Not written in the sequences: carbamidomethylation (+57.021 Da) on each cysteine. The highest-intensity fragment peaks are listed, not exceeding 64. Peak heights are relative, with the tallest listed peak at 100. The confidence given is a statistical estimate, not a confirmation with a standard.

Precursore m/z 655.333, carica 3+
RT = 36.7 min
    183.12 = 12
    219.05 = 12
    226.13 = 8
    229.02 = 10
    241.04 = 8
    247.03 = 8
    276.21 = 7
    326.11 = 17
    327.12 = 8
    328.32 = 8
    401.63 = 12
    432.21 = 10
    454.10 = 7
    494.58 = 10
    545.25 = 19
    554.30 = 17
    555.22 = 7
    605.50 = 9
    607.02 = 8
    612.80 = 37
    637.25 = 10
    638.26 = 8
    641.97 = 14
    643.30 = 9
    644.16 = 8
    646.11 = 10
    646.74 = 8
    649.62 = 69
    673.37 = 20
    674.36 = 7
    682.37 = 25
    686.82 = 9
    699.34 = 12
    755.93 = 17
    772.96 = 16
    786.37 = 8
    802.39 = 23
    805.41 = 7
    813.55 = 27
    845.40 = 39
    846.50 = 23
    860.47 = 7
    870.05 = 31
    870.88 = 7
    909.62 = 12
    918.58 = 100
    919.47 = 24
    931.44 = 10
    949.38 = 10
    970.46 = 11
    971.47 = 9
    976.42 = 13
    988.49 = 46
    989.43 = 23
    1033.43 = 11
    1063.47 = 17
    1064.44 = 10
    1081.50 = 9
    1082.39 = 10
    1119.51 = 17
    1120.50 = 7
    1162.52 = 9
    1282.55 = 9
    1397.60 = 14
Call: KPLDIDYMGEEQLREK (99%)
Mods: none
Theoretical neutral mass: 1962.9721 Da
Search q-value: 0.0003
Source protein: Isoform 2 of Troponin T, slow skeletal muscle (TNNT1, P13805-2)
Residues whose order the peaks leave open: E15-K16
Peak annotations:
b2+: 226.13
y2+: 276.21
y3+: 432.21
b4+: 454.10
y8++: 494.58
y4+: 545.25
y15+++: 612.80
b11-H2O++: 637.25
y10++: 641.97
b11++: 646.11
precursor-H2O+++: 649.62
y5+: 673.37
y5+ M+1: 674.36
b6+: 682.37
y11++: 699.34
y12++: 755.93
y6+: 802.39
y13++: 813.55
b7+: 845.40
b7+ M+1: 846.50
y14++: 870.05
b15++ or y15-H2O++: 909.62
y15++: 918.58
y7+: 931.44
y8-H2O+: 970.46
b8+: 976.42
y8+: 988.49
y8+ M+1: 989.43
b9+: 1033.43
y9+: 1119.51
y9+ M+1: 1120.50
b10+: 1162.52
y10+: 1282.55
y11+: 1397.60

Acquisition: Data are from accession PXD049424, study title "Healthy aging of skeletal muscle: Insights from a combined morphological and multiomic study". The biological material was derived from Homo sapiens. Sample conditions: material: skeletal muscle biopsy; clinical group: healthy (no neuromuscular disorder); extract: whole tissue protein lysate, tryptic digest. enzyme=trypsin. The measurements used Orbitrap Fusion Lumos as the mass spectrometer and HCD for fragmentation. MS2 resolution: low (0.5 m/z tolerance).